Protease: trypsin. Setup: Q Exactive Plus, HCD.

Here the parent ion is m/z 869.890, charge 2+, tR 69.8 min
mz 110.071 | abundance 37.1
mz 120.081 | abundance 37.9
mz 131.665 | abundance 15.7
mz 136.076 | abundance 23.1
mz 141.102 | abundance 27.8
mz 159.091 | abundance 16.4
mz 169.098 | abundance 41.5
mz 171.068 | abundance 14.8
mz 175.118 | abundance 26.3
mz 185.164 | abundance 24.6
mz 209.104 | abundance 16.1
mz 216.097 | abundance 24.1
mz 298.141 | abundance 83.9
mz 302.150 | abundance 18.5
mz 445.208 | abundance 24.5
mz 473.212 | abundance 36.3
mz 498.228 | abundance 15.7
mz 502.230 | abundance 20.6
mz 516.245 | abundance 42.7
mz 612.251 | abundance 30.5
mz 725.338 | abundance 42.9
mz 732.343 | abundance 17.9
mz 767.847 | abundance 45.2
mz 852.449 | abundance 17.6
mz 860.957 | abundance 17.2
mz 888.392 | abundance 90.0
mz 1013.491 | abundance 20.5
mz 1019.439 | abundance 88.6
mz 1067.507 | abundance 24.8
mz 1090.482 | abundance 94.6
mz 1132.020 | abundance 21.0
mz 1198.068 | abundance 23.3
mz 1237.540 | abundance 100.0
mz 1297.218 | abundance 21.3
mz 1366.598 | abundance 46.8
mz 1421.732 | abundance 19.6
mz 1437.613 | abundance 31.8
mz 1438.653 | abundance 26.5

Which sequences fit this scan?
GFPAEFAMYLNYC(+57.02)R (secure)

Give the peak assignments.
ion	m/z
y1 +R	175.118
y4 +NYC(+57.02)	612.251
y5 +L	725.338
y6 +Y	888.392
y7 +M	1019.439
y8 +A	1090.482
y9 +F	1237.540
y10 +E	1366.598
y11 +A	1437.613
y12++ +P	767.847
b3 +GFP	302.150
b5 +AE	502.230
internal PA-CO	141.102
internal PA	169.098
internal PAE	298.141
internal FPAE	445.208
internal PAEFA	516.245
immonium F	120.081
immonium Y	136.076

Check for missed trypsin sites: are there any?
None were missed.

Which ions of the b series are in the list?
b3 and b5.